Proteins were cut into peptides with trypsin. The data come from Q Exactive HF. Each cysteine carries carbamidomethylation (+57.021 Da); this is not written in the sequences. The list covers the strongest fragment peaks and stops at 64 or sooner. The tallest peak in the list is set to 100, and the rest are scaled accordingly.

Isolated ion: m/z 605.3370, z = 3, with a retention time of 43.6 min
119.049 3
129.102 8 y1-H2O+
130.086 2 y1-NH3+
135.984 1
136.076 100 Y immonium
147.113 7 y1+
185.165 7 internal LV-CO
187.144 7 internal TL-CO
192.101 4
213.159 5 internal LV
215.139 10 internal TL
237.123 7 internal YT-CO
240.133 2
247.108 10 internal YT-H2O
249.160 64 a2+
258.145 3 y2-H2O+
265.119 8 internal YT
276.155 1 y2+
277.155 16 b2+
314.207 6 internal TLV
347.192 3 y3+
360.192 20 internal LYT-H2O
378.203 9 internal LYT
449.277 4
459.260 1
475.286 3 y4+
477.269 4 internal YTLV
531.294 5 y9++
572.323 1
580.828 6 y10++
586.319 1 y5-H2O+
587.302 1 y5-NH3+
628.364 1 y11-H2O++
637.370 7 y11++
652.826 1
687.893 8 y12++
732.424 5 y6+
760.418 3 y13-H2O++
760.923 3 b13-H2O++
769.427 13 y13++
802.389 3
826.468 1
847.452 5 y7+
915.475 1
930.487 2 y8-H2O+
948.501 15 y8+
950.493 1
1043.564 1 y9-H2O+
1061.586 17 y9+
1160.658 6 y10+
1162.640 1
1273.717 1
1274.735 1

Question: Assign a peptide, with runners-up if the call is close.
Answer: YLYTLVITDKEKAEK (99%)

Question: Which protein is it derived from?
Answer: Large ribosomal subunit protein eL38 (RPL38, P63173), residues 41 to 55.

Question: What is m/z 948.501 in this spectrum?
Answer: The identity of the m/z 948.501 peak is y8+: the last 8 residues (TDKEKAEK), charge 1+.